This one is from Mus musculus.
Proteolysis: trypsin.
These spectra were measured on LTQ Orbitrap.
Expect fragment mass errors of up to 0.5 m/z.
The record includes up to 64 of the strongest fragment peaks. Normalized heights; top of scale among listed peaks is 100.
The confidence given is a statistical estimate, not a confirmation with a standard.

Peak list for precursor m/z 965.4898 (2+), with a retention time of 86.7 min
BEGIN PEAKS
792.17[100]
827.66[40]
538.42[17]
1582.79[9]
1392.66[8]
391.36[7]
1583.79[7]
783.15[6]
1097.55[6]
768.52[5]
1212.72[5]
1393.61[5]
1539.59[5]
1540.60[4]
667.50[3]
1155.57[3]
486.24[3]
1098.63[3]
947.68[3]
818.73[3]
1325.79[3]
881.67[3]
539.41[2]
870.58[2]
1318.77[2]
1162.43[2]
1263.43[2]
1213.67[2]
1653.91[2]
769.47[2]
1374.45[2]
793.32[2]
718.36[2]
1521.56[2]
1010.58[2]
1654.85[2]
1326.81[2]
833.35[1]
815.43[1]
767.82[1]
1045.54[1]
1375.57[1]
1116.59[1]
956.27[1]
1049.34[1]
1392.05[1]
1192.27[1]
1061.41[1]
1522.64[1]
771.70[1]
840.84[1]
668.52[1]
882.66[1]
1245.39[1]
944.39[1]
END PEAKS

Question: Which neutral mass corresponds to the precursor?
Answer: The expression (m/z − 1.00728) × 2 evaluates to 1928.965 Da.

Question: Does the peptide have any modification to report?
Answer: Reportable modification: yes; carbamidomethylation on C5 and a heavy SILAC label on R16.

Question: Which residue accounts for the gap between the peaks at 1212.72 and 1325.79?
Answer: The gap is 113.07, which matches leucine or isoleucine (L/I), residue mass 113.08.

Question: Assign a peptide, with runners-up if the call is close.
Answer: YIAPC[Carbamidomethyl]LDSELTEFPLR[Label:13C(6)] (almost certain)

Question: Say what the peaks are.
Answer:
  792.17 y13++
  827.66 y14++
  538.42 y4
  1582.79 y13
  1392.66 b12
  391.36 y3
  1583.79 y13 isotope
  783.15 y13-H2O++
  1097.55 y9
  768.52 y6
  1212.72 y10
  1393.61 b12 isotope
  667.50 y5
  1098.63 y9 isotope
  1325.79 y11
  881.67 y7
  539.41 y4 isotope
  1213.67 y10 isotope
  1653.91 y14
  769.47 y6 isotope
  1654.85 y14 isotope
  1326.81 y11 isotope
  668.52 y5 isotope
  882.66 y7 isotope

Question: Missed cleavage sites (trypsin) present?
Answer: Zero.

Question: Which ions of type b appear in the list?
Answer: b12.